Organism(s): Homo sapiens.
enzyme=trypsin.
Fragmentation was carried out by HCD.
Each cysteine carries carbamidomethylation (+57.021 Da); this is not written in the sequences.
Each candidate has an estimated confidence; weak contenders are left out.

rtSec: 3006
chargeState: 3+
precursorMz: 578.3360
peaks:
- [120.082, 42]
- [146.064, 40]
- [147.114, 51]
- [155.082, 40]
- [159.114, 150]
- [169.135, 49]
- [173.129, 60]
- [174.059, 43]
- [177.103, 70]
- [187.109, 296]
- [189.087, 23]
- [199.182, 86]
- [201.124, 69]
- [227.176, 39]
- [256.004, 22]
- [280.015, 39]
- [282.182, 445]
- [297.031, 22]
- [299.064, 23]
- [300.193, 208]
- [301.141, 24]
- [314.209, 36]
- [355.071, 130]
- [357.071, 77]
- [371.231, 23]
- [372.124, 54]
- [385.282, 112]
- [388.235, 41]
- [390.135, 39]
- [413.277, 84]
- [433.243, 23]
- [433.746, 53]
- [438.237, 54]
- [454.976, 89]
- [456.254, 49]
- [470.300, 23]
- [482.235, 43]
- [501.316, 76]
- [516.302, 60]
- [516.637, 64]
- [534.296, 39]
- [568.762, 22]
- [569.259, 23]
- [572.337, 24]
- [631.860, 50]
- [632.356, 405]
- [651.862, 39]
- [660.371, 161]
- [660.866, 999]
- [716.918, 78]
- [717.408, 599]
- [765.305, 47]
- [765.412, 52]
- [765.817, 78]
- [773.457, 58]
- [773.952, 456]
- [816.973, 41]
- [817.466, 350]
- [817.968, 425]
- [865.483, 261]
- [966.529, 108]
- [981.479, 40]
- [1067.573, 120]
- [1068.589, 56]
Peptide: VSLLGPVTTPEHQ(+0.98)LLK, near certain
Modified residues: deamidation on Q13; Monoisotopic mass: 1731.9771 Da; Cleavages seen: 9 of 15; Protein: Rac GTPase-activating protein 1 (RACGAP1, Q9H0H5); Position in protein: 572-587; Taxon: Homo sapiens; Order not fixed by the main ion series: P6-V7, P10-L15
Fragment matches: 147.114 y1, 155.082 internal GP, 159.114 a2, 173.129 internal SL-CO, 187.109 b2, 199.182 internal LL-CO, 201.124 internal SL, 227.176 internal LL, 282.182 b3-H2O, 300.193 b3, 314.209 internal SLL, 371.231 internal SLLG, 385.282 a4, 413.277 b4, 433.243 y7++, 470.300 b5, 516.302 y14+++, 516.637 y14+++ iso1, 534.296 y9++, 572.337 precursor-H2O+++, 632.356 y11++, 651.862 y12-H2O++, 660.866 y12++, 717.408 y13++, 773.952 y14++, 817.466 y15++, 817.968 y15++ iso1, 865.483 y7, 966.529 y8, 1067.573 y9